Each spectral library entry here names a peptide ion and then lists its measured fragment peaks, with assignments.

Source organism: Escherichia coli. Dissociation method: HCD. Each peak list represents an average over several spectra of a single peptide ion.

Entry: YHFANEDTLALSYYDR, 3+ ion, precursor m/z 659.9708
101.071 6
102.055 8 imm(E)
105.066 21
110.072 18 imm(H)
120.081 22 imm(F)
129.102 31
130.065 9
130.086 8
134.993 11
136.076 39 imm(Y)
141.102 5
143.118 4
147.113 15
157.134 14
159.092 6
169.097 9
171.113 7
173.129 13 int(LS-CO)
175.119 44 y1
185.165 15
187.108 6
187.145 9 int(TL-CO)
197.129 5 int(TL-H2O)
199.071 5
201.124 10 int(LS)
211.144 5
213.160 12
215.139 8 int(TL)
223.108 7 int(SY-CO)
228.098 9
248.070 15
251.102 6 int(SY)
290.147 6 y2
301.129 15 b2
383.192 10
436.183 6 y3-NH3
448.197 11 b3
453.209 20 y3
480.697 8 b8-H2O^2+
489.702 16 b8^2+
519.234 7 b4
523.242 8
616.272 39 y4
619.357 13
633.281 9 b5
642.341 10
648.346 6
703.304 100 y5
762.321 10 b6
773.347 11
816.388 60 y6
822.853 17
858.370 41
877.345 13 b7
887.425 55 y7
918.502 19
960.381 29 b8-H2O
978.394 32 b8
1000.508 10 y8
1080.548 8
1091.482 10 b9
1162.515 18 b10
Reliability: 99%